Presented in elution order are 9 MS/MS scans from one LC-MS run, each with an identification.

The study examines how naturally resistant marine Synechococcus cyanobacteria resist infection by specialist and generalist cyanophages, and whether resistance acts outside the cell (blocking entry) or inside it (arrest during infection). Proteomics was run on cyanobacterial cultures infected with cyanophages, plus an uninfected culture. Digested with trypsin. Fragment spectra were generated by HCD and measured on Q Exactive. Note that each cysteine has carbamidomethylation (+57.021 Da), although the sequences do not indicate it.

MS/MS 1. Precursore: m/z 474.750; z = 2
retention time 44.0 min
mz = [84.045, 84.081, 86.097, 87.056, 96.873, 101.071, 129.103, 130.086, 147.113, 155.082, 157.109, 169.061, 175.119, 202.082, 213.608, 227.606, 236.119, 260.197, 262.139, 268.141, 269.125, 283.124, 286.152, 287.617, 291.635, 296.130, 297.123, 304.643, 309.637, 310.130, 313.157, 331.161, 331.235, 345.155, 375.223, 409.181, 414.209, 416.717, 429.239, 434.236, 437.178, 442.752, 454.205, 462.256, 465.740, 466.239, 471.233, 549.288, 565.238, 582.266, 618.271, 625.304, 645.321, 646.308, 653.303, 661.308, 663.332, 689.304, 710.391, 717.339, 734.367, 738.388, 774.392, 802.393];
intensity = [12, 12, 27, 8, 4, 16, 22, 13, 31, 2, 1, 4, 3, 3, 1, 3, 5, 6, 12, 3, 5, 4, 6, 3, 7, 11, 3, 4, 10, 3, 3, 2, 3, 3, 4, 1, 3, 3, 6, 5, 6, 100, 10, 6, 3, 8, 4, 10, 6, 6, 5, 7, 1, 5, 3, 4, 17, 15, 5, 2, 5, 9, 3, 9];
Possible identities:
* RQEGM[Oxidation]ALK | 98%
Matched peaks: 84.05: immonium E-H2O | 84.08: immonium K-NH3 | 86.10: immonium L/I | 101.07: immonium Q | 129.10: y1-H2O | 130.09: y1-NH3 | 147.11: y1 | 227.61: b4-NH3²⁺ | 236.12: b4²⁺ | 260.20: y2 | 268.14: b2-NH3 | 309.64: b5²⁺ | 331.24: y3 | 345.16: b6²⁺ | 414.21: b3 | 442.75: precursor-CH4SO²⁺ | 454.21: b4-NH3 | 466.24: precursor-NH3²⁺ | 471.23: b4 | 618.27: b5 | 625.30: b6-CH4SO | 661.31: a6 | 689.30: b6 | 738.39: b7-CH4SO | 774.39: a7 | 802.39: b7

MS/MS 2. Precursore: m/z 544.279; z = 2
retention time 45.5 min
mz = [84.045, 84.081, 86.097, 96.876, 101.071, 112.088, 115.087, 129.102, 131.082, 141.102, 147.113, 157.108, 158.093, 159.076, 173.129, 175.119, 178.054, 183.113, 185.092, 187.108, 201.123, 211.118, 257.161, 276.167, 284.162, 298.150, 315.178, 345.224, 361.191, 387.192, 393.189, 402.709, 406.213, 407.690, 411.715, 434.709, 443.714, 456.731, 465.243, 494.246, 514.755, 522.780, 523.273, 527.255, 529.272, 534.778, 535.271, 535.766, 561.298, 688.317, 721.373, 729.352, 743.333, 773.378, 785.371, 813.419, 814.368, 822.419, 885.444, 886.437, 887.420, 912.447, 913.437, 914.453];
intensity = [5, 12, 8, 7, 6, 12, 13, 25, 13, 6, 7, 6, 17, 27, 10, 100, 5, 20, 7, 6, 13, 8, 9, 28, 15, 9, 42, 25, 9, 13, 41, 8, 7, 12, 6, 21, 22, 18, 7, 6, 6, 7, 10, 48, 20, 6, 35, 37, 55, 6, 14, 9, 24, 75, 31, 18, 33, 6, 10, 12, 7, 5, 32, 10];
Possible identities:
* SARPDSEAVR | 99%
Matched peaks: 84.05: immonium E-H2O | 112.09: immonium R-NH3 | 131.08: a2 | 157.11: y1-H2O | 158.09: y1-NH3 | 159.08: b2 | 175.12: y1 | 257.16: y2-NH3 | 298.15: b3-NH3 | 315.18: b3 | 345.22: y3 | 387.19: y7²⁺ | 407.69: b8²⁺ | 456.73: y8-NH3²⁺ | 465.24: y8²⁺ | 527.26: b5 | 535.27: precursor-H2O²⁺ | 535.77: precursor-NH3²⁺ | 561.30: y5 | 743.33: b7 | 773.38: y7 | 814.37: b8 | 885.44: a9 | 912.45: y8-NH3 | 913.44: b9

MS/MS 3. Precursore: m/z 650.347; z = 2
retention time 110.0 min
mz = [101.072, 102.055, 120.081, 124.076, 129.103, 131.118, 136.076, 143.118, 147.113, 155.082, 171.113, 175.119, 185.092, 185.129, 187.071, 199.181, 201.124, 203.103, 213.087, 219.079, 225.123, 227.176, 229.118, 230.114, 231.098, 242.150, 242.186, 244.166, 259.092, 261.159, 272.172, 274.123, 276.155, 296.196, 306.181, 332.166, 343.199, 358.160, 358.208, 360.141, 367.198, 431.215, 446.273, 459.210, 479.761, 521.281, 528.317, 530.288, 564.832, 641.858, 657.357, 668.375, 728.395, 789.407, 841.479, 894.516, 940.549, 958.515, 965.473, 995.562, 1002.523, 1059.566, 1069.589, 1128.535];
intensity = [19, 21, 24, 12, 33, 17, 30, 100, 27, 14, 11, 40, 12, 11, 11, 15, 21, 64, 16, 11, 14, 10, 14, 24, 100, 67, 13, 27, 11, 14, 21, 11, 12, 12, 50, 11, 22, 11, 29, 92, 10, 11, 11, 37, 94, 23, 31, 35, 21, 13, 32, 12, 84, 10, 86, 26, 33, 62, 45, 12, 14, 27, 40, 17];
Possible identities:
* TEEVLAEGINPK | 99%
Matched peaks: 102.06: immonium E | 129.10: y1-H2O | 147.11: y1 | 203.10: a2 | 213.09: b2-H2O | 231.10: b2 | 244.17: y2 | 358.16: internal EEV | 358.21: y3 | 360.14: b3 | 431.22: a4 | 459.21: b4 | 528.32: y5 | 657.36: y6 | 728.40: y7 | 841.48: y8 | 940.55: y9 | 1069.59: y10

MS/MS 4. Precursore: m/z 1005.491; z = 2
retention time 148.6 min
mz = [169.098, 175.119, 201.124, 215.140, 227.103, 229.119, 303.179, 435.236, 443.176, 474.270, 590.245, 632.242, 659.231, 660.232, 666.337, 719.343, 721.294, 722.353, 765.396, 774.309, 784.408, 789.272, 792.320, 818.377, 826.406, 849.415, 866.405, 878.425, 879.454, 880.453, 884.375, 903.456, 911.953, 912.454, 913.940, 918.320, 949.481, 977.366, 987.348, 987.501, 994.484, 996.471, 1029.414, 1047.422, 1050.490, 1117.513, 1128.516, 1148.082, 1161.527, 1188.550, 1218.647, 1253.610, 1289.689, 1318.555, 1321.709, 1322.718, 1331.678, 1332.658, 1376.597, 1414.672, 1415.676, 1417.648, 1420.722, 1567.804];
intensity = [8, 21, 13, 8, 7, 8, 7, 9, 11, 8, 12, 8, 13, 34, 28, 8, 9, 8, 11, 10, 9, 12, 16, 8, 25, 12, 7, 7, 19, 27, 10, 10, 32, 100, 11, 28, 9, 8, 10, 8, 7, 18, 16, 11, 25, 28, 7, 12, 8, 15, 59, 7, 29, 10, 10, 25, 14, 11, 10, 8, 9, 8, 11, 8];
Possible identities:
* SPEEFMAPLKDTASAPYR | 90%
Matched peaks: 175.12: y1 | 435.24: y3 | 443.18: b4 | 590.25: b5 | 721.29: b6 | 765.40: y7 | 774.31: b7-H2O | 784.41: y14²⁺ | 792.32: b7 | 996.47: precursor-H2O²⁺ | 1218.65: y11 | 1289.69: y12 | 1417.65: b13 | 1420.72: y13 | 1567.80: y14

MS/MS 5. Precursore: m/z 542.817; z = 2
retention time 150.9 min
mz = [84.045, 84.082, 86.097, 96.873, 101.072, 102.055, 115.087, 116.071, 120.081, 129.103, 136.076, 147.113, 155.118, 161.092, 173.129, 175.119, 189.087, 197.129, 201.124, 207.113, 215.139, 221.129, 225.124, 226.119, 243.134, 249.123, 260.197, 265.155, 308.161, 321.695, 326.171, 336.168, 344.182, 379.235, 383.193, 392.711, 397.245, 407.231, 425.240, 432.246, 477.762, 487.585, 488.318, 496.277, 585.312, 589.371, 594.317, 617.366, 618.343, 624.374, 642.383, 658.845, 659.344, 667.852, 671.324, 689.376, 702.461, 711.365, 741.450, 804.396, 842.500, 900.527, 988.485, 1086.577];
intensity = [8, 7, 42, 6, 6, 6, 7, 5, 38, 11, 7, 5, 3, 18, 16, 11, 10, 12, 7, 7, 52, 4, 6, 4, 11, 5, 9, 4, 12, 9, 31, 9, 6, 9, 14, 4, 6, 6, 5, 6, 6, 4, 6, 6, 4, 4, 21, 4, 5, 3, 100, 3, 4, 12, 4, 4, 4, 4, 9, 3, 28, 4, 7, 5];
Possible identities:
* EITVPLGDLK | 99%
Matched peaks: 84.05: immonium E-H2O | 84.08: immonium K-NH3 | 86.10: immonium L/I | 102.06: a1 | 129.10: y1-H2O | 147.11: y1 | 173.13: internal TV-CO | 197.13: internal VP | 201.12: internal TV | 215.14: a2 | 225.12: b2-H2O | 243.13: b2 | 260.20: y2 | 321.70: y6²⁺ | 326.17: b3-H2O | 344.18: b3 | 383.19: internal PLGD | 425.24: b4-H2O | 432.25: y4 | 496.28: internal PLGDL | 624.37: y6-H2O | 642.38: y6 | 741.45: y7 | 842.50: y8

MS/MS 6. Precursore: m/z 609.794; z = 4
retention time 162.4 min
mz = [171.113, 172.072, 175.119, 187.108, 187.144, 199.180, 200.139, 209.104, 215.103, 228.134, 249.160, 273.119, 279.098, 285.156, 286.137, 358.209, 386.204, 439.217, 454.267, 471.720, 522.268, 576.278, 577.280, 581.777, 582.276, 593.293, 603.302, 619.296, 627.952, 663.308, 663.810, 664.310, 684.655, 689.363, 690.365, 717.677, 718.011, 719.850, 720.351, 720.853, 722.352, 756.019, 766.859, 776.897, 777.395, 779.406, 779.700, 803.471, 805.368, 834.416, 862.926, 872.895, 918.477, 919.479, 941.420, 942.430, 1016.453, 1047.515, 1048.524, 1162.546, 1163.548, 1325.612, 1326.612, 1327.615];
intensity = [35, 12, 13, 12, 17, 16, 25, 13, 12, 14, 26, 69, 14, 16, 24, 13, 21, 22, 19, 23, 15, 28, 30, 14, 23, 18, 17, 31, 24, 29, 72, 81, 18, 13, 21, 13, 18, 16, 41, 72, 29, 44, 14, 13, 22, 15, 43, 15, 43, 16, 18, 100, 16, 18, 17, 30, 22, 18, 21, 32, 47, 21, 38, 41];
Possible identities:
* VADVVAHPDFAESGVHWSWGNR | 99%
Matched peaks: 171.11: b2 | 175.12: y1 | 286.14: b3 | 471.72: y7²⁺ | 619.30: y5 | 627.95: y16³⁺ | 684.66: y18³⁺ | 717.68: y19³⁺ | 718.01: y19³⁺ M+1 | 756.02: y20³⁺ | 766.86: y13²⁺ | 779.70: y21³⁺ | 805.37: y6 | 872.90: y15²⁺ | 941.42: y16²⁺ | 942.43: y7
Probable second peptide in the scan: TGNLLYDEDLLHYEK (3+), giving 273.12: b3 | 386.20: b4 | 439.22: y3 | 576.28: y4 | 689.36: y5

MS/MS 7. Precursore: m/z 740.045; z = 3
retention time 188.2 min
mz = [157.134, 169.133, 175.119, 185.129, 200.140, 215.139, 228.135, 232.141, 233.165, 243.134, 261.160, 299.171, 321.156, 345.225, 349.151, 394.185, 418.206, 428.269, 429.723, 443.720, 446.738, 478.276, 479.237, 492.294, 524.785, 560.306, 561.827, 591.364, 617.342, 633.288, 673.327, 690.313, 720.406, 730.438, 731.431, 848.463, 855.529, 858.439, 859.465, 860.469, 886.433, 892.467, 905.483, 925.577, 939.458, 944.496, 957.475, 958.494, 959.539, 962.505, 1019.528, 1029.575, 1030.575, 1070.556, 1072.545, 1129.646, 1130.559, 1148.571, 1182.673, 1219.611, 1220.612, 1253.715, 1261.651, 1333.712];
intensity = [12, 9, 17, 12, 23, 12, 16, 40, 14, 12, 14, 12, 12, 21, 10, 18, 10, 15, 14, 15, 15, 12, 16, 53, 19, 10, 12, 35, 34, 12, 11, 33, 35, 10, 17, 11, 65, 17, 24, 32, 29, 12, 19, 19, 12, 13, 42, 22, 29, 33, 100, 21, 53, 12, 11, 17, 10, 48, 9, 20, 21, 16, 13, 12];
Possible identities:
* LGM[Oxidation]SDLGPVALEGGGQEVFLGR | 99%
Matched peaks: 157.13: internal AL-CO | 175.12: y1 | 185.13: internal AL | 215.14: internal LE-CO | 232.14: y2 | 233.17: internal FL-CO | 243.13: internal LE | 261.16: internal FL | 345.23: y3 | 492.29: y4 | 591.36: y5 | 633.29: b6 | 690.31: b7 | 720.41: y6 | 848.46: y7 | 858.44: a9 | 886.43: b9 | 905.48: y8 | 939.46: b10-H2O | 944.50: y9-H2O | 957.48: b10 | 962.51: y9 | 1019.53: y10 | 1070.56: b11 | 1130.56: y11-H2O | 1148.57: y11 | 1261.65: y12
Probable second peptide in the scan: GSGFVAVEIPFTPR (2+), giving 349.15: b4 | 617.34: y5 | 859.47: y7 | 1029.58: y9

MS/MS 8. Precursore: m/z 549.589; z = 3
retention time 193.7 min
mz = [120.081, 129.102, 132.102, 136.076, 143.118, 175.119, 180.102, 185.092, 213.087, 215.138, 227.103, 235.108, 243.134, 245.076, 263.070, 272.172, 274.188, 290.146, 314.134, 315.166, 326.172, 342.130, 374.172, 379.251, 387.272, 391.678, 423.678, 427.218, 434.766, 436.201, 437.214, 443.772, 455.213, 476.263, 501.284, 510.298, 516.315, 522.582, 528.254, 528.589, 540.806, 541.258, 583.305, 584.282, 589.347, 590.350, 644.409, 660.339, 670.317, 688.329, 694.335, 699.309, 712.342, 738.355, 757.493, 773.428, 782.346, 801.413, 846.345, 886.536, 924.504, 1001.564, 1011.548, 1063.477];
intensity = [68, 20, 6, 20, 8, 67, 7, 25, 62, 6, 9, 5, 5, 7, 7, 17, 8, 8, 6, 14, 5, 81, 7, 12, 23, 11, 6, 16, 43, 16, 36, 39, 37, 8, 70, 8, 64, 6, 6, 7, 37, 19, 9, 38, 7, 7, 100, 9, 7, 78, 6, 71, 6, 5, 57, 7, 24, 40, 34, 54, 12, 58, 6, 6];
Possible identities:
* KGEPEFLM[Oxidation]DFFDR | 99%
Matched peaks: 120.08: immonium F | 175.12: y1 | 290.15: y2 | 315.17: b3 | 374.17: internal PEF | 391.68: y6-CH4SO²⁺ | 423.68: y6²⁺ | 437.21: y3 | 528.25: precursor-CH4SO³⁺ | 528.59: precursor-CH4SO³⁺ M+1 | 541.26: b5 | 584.28: y4 | 660.34: a6 | 670.32: b6-H2O | 688.33: b6 | 699.31: y5 | 782.35: y6-CH4SO | 801.41: b7 | 846.35: y6 | 1063.48: b9

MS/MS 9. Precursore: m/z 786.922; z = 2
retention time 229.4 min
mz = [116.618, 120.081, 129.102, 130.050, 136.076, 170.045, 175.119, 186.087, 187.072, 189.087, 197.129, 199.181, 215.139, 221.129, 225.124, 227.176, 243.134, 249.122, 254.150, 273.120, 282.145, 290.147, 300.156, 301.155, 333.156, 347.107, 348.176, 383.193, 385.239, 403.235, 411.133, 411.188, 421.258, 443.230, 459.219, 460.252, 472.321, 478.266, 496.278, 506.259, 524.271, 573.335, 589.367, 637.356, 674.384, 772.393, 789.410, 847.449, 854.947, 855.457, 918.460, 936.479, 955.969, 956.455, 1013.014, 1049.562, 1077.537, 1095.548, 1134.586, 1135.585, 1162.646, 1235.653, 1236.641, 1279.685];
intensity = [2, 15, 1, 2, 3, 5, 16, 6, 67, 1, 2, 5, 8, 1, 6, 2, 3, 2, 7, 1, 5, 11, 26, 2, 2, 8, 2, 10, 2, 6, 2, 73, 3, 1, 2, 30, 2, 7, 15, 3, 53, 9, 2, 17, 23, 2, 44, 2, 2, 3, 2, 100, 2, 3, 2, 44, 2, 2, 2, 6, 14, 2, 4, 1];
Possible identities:
* [Gln->pyro-Glu]-QLGELLFDTLGLDR | 99%
Matched peaks: 120.08: immonium F | 175.12: y1 | 187.07: internal GE | 197.13: a2 | 199.18: internal LL-CO | 215.14: internal TL | 225.12: b2 | 227.18: internal LL | 243.13: internal EL | 254.15: a3 | 273.12: y2-NH3 | 282.15: b3 | 290.15: y2 | 300.16: internal LGE | 383.19: a4 | 403.24: y3 | 411.19: b4 | 460.25: y4 | 496.28: a5 | 506.26: b5-H2O | 524.27: b5 | 573.34: y5 | 637.36: b6 | 674.38: y6 | 789.41: y7 | 918.46: y8-H2O | 936.48: y8 | 1049.56: y9 | 1162.65: y10